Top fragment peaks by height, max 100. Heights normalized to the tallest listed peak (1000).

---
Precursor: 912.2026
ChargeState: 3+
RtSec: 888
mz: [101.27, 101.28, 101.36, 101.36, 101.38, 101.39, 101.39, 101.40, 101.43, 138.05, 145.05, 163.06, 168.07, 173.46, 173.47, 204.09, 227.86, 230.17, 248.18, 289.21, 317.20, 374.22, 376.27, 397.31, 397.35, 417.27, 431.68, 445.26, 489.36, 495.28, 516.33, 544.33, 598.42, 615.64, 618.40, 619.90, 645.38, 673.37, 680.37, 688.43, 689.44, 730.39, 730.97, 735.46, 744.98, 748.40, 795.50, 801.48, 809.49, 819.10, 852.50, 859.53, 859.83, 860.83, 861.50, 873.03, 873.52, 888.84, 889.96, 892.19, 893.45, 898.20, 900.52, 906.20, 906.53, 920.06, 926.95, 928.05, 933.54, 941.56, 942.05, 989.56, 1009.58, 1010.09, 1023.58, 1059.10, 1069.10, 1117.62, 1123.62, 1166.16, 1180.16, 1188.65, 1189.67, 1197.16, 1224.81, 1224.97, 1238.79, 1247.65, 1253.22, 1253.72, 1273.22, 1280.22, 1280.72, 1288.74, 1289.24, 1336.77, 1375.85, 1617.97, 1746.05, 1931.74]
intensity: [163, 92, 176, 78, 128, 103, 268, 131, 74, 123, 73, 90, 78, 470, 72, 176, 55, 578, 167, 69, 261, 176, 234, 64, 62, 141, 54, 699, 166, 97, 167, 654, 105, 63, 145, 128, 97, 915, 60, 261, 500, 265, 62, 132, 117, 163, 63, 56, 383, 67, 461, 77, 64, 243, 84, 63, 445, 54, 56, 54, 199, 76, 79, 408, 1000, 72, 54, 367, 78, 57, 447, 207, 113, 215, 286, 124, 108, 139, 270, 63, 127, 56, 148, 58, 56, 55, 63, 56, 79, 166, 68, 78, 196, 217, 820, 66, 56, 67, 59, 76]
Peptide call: [TMT6plex]-LVRPGK[TMT6plex]EHLEQHYAELK[TMT6plex] (confident)
Calculated monoisotopic mass: 2733.5899 Da | Source protein: Nucleoside diphosphate kinase (CTHT_0064950, G0SG41) | Location: 40-56 | Taxon: Chaetomium thermophilum | Residues whose order the peaks leave open: L1-R3, P4-E7
Interpreted peaks: 230.17 tag ion, 376.27 y1, 489.36 y2, 495.28 y6 2+, 544.33 GK[TMT6plex]E internal, 598.42 b3, 618.40 y3, 619.90 b7 2+, 680.37 y9 2+, 688.43 b8 2+, 689.44 y4, 744.98 b9 2+, 809.49 b10 2+, 852.50 y5, 873.52 b11 2+, 906.20 prec-H2O 3+, 906.53 prec-NH3 3+, 933.54 b12-NH3 2+, 942.05 b12 2+, 989.56 y6, 1023.58 b13 2+, 1059.10 b14 2+, 1069.10 y14 2+, 1117.62 y7, 1123.62 b15 2+, 1180.16 b16 2+, 1238.79 b7, 1375.85 b8, 1617.97 b10, 1746.05 b11

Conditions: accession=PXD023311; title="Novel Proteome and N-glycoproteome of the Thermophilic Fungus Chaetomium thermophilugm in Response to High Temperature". This one is from Thermochaetoides thermophila. Recorded for this sample: strain: CGMCC 3.17990; material: mycelium; medium: CCM medium; time: 3 days growth; temperature: 30, 50 and 55 °C mixed in one TMT set; fraction: 2. The proteins were cleaved with trypsin. Spectra were recorded on Q Exactive Plus using HCD fragmentation.